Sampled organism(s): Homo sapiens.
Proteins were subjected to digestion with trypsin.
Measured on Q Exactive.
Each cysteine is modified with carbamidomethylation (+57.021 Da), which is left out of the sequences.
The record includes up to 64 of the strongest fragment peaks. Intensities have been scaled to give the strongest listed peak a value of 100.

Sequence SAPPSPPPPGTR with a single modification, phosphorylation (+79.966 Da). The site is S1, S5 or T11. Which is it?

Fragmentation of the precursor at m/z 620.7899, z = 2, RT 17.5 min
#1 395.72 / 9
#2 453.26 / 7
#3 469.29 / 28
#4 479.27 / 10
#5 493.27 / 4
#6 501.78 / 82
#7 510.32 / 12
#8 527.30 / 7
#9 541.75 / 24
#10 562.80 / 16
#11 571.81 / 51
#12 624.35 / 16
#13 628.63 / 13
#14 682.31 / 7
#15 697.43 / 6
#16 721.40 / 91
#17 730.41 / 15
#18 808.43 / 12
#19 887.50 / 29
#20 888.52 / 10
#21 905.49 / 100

Position of the modification: S1. Written out: S[Phospho]APPSPPPPGTR. The ions y10++ at 501.78, y8+ at 808.43 and y9+ at 905.49 fit S1 and not S5. Judged by y10++ at 501.78, y7+ at 721.40 and y9+ at 905.49, the fit is to S1 and not to T11.

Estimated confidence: almost certain
Assigned peaks: 395.72: y8-H2O++, 501.78: y10++, 527.30: y5+, 571.81: p-H3PO4++, 624.35: y6+, 721.40: y7+, 808.43: y8+, 905.49: y9+